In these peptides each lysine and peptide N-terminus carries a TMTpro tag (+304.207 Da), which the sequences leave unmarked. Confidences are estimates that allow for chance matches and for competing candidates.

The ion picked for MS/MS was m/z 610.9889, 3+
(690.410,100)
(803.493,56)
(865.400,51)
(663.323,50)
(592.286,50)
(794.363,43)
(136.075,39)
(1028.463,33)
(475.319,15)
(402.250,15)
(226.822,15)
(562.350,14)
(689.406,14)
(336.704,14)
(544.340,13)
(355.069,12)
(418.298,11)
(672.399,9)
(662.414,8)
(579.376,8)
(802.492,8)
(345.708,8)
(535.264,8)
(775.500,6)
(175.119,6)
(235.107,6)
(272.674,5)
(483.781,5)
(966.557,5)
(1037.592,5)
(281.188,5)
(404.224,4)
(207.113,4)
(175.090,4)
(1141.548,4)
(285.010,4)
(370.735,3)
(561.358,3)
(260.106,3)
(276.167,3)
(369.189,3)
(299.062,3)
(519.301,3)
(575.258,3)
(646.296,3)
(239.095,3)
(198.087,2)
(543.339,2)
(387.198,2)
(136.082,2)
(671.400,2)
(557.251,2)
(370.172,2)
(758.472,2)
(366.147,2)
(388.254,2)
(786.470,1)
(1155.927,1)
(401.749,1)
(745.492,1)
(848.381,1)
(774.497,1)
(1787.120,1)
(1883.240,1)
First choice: LGSQIYAMAGMQTR
Estimated probability: 99%
Also possible: none close
Theoretical neutral mass: 1829.9453 Da; Bond coverage: 13 of 13; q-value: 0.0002
Ion assignments: 136.075 immonium Y, 175.119 y1, 207.113 internal YA-CO, 235.107 internal YA, 260.106 internal MQ, 276.167 y2, 366.147 internal YAM, 387.198 y3-NH3, 404.224 y3, 418.298 b1, 475.319 b2, 535.264 y4, 544.340 b3-H2O, 562.350 b3, 575.258 y5-NH3, 592.286 y5, 646.296 y6-NH3, 662.414 a4, 663.323 y6, 672.399 b4-H2O, 690.410 b4, 775.500 a5, 786.470 b5-NH3, 794.363 y7, 803.493 b5, 848.381 y8-NH3, 865.400 y8, 966.557 b6, 1028.463 y9, 1037.592 b7, 1141.548 y10

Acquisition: The proteins had been digested by trypsin. Spectra were acquired on Orbitrap Fusion Lumos.